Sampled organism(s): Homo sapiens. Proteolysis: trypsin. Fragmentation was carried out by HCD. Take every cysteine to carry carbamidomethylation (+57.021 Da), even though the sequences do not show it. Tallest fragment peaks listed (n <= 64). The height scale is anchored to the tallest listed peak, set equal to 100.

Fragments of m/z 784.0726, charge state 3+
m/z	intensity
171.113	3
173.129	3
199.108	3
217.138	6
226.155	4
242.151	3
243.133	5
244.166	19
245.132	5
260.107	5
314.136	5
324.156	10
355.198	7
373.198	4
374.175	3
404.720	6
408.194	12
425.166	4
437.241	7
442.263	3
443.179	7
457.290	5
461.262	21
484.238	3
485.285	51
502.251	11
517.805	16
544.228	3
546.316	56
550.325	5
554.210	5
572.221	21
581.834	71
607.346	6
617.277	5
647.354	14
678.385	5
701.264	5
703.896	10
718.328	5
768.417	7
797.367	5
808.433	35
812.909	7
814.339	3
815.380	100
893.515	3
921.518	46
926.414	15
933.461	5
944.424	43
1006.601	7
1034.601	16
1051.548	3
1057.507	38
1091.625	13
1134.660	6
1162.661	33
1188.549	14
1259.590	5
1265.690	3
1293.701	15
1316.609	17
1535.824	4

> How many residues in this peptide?
A total of 21 residues.

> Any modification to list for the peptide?
No reportable modification.

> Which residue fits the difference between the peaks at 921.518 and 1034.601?
Measured gap 113.083 versus residue mass 113.084: a match to leucine or isoleucine (L/I).

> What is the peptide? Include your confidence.
1. RSLQPPELIGAMLEPTDEEPK (prob. 99%)

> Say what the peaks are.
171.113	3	int. IG
173.129	3	n/a
199.108	3	int. PT
217.138	6	int. ML-CO
226.155	4	y2-H2O
242.151	3	int. LQ
243.133	5	int. EL
244.166	19	y2
245.132	5	int. ML
260.107	5	int. GAM
314.136	5	int. PTD
324.156	10	int. PPE
355.198	7	y3-H2O
373.198	4	n/a
374.175	3	int. MLE
404.720	6	b7(2+)
408.194	12	y7(2+)
425.166	4	n/a
437.241	7	int. PPEL
442.263	3	n/a
443.179	7	int. EPTD
457.290	5	a4
461.262	21	b8(2+)
484.238	3	y4-H2O
485.285	51	b4
502.251	11	y4
517.805	16	b9(2+)
544.228	3	n/a
546.316	56	b10(2+)
550.325	5	int. PPELI
554.210	5	n/a
572.221	21	int. PTDEE
581.834	71	b11(2+)
607.346	6	int. PPELIG
617.277	5	y5
647.354	14	b12(2+)
678.385	5	n/a
701.264	5	n/a
703.896	10	b13(2+)
718.328	5	y6
768.417	7	b14(2+)
797.367	5	y7-H2O
808.433	35	b7
812.909	7	n/a
814.339	3	n/a
815.380	100	y7
893.515	3	n/a
921.518	46	b8
926.414	15	y8-H2O
933.461	5	y17(2+)
944.424	43	y8
1006.601	7	a9
1034.601	16	b9
1051.548	3	n/a
1057.507	38	y9
1091.625	13	b10
1134.660	6	a11
1162.661	33	b11
1188.549	14	y10
1259.590	5	y11
1265.690	3	n/a
1293.701	15	b12
1316.609	17	y12
1535.824	4	b14

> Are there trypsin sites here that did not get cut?
After R1; 1 in total.

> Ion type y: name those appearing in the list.
y2, y4, y5, y6, y7, y8, y9, y10, y11, y12 and y17.